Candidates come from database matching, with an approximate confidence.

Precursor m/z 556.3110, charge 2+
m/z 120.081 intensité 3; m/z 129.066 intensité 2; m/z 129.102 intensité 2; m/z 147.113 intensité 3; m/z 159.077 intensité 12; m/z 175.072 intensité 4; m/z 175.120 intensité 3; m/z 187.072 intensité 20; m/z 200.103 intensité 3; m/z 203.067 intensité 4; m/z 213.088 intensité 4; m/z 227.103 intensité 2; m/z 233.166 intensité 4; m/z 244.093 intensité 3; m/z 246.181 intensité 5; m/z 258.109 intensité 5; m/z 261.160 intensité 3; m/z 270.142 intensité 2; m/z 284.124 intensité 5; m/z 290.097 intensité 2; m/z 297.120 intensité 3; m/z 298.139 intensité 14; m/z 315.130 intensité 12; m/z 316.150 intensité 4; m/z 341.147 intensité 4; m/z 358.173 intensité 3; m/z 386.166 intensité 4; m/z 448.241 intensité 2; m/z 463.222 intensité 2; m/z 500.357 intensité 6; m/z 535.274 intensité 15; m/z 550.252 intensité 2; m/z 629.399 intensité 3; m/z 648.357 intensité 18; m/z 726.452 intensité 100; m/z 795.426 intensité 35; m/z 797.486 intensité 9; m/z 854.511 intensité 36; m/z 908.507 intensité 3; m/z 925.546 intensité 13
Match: DAAGAPELLVR (confidence 0.99)
PTMs: none
Chemical formula: C48H82N14O16
Error: +3.7 ppm
Species: Trichoplusia ni
Residues whose order the peaks leave open: D1-A2, L8-V10
Explained peaks: 129.066 = int AG | 159.077 = a2+ | 175.120 = y1+ | 187.072 = b2+ | 200.103 = int AAG | 227.103 = int PE | 258.109 = b3+ | 297.120 = b4-H2O+ | 298.139 = int APE | 315.130 = b4+ | 358.173 = a5+ | 386.166 = b5+ | 500.357 = y4+ | 629.399 = y5+ | 726.452 = y6+ | 797.486 = y7+ | 854.511 = y8+ | 925.546 = y9+

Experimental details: Organisms in this study: Spodoptera frugiperda and Trichoplusia ni. Sample details: strain: High Five; material: cells; extract: tryptic peptides, high pH reversed-phase prefractionated; method: MaxQuant Andromeda peak list, HCD FTMS. Proteins were subjected to digestion with trypsin. Note that fragments of known charge are reported as if singly charged.